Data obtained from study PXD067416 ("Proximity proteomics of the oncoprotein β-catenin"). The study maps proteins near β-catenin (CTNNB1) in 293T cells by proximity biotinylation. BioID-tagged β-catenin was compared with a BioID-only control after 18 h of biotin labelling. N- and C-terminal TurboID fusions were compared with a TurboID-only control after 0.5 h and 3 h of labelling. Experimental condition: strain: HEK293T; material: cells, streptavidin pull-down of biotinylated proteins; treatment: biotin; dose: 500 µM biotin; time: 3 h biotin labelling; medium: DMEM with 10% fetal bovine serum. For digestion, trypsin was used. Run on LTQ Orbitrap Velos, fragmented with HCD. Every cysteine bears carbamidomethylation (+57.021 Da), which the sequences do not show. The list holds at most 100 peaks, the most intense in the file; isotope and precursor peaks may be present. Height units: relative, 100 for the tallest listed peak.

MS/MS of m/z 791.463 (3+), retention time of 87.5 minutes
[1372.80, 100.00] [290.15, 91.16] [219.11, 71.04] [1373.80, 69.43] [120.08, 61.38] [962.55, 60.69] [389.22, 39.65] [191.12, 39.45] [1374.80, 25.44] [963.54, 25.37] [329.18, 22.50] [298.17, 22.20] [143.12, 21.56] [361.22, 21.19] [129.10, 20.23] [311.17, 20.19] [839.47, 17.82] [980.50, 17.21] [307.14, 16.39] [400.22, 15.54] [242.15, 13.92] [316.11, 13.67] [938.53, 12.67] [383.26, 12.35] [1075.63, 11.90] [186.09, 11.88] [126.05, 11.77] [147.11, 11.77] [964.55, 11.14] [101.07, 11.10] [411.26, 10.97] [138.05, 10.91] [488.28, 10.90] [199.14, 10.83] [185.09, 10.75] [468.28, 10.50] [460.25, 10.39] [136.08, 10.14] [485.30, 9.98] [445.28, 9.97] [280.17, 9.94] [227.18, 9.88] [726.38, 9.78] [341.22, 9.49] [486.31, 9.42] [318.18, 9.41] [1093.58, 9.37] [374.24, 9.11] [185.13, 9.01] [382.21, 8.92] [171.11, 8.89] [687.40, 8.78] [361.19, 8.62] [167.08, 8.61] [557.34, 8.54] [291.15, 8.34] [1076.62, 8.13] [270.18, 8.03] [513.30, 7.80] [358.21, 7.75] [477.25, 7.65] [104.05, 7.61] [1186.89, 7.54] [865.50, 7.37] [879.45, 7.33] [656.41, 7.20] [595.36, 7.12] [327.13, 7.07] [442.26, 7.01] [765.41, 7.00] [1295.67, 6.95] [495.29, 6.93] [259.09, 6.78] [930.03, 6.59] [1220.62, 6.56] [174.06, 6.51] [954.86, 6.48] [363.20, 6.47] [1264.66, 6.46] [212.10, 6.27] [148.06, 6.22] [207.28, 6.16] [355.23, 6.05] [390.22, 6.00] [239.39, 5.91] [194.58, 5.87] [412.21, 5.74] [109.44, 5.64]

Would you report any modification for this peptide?
No, there is none to report.

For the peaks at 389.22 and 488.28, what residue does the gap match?
Gap: 99.06 | Match: valine (V) | Residue mass: 99.07

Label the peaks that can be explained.
y1 (147.11), y2 (307.14), y4 (477.25), y7 (865.50), y8 (962.55), y9 (1075.63), y12 (1372.80), b2 (219.11), b3 (290.15), b4 (389.22), b5 (488.28), y1-H2O (129.10), a2 (191.12), a4 (361.22), int. AV-CO (143.12), int. PS-H2O (167.08), int. AV (171.11), int. PS (185.09), int. AL (185.13), int. VV (199.14), int. LL (227.18), int. ALG (242.15), int. AVV (270.18), int. IPS-H2O (280.17), int. IPS (298.17), int. FAV (318.18), int. VASA (329.18), int. AVVA (341.22), int. ALGI (355.23), int. LPF (358.21), int. IPSL (411.26), int. PFLK (486.31), int. PFLKA (557.34), int. PFLKAV (656.41), Imm-F (120.08), b3 iso1 (291.15), b4 iso1 (390.22), y8 iso1 (963.54), y8 iso2 (964.55), y9 iso1 (1076.62), y12 iso1 (1373.80), y12 iso2 (1374.80)

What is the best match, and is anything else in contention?
1. AFAVVASALGIPSLLPFLKAVCK: secure